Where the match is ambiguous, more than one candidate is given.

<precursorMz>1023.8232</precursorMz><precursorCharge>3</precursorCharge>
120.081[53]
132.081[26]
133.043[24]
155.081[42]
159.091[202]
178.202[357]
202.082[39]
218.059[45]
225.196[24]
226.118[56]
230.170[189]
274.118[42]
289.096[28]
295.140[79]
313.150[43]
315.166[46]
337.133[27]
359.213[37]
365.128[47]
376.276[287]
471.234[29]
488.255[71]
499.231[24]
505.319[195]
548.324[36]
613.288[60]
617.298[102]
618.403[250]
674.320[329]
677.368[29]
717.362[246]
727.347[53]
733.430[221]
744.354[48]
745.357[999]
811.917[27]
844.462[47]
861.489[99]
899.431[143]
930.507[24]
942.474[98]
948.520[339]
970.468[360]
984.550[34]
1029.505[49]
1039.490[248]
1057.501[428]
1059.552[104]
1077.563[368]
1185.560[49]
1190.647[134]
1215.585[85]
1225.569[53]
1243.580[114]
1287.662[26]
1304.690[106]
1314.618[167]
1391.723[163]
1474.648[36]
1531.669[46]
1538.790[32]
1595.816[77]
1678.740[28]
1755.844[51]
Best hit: (+229.16)-EEEGAPGASWAC(+57.02)GFSNLESQDLEK(+229.16)
Match confidence: confident
Other candidates: none in contention
Mods: a TMT 6/10/11-plex tag on the N-terminus, carbamidomethylation on C12 and a TMT 6/10/11-plex tag on K24; Calculated monoisotopic mass: 3068.4439 Da; Precursor mass error: +1.3 ppm; Cleavages seen: 22 of 23; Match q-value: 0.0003; Species: Mus musculus; Order not shown by the fragments: P6-G7
Peak annotations:
120.081[53] immonium F
132.081[26] unknown
133.043[24] immonium C(cam)
155.081[42] int PG
159.091[202] immonium W
178.202[357] unknown
202.082[39] int SN
218.059[45] int C(+57.02)G
225.196[24] unknown
226.118[56] int GAP
230.170[189] tag ion
274.118[42] int SW
289.096[28] int AC(+57.02)G
295.140[79] unknown
313.150[43] int PGAS
315.166[46] int SNL
337.133[27] unknown
359.213[37] b1
365.128[47] int C(+57.02)GF
376.276[287] y1
471.234[29] unknown
488.255[71] b2
499.231[24] int PGASW
505.319[195] y2
548.324[36] unknown
613.288[60] unknown
617.298[102] b3
618.403[250] y3
674.320[329] b4
677.368[29] unknown
717.362[246] a5
727.347[53] b5-18
733.430[221] y4
744.354[48] unknown
745.357[999] b5
811.917[27] unknown
844.462[47] y5-17
861.489[99] y5
899.431[143] b7
930.507[24] y6-18
942.474[98] a8
948.520[339] y6
970.468[360] b8
984.550[34] unknown
1029.505[49] a9
1039.490[248] b9-18
1057.501[428] b9
1059.552[104] y7-18
1077.563[368] y7
1185.560[49] unknown
1190.647[134] y8
1215.585[85] a10
1225.569[53] b10-18
1243.580[114] b10
1287.662[26] y9-17
1304.690[106] y9
1314.618[167] b11
1391.723[163] y10
1474.648[36] b12
1531.669[46] b13
1538.790[32] y11
1595.816[77] y12
1678.740[28] b14
1755.844[51] y13

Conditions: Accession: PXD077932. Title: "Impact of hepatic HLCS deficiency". The sample material stems from Mus musculus. Conditions of this sample: run type: fraction series; material: liver; genotype: Hlcs floxed; time: 24 h fasted; tmt mix: eGFP-injected control and iCre-injected Hlcs liver knockout; fraction: 18. Protease: trypsin. Instrument used: Orbitrap Fusion Lumos. Fragmentation used: HCD.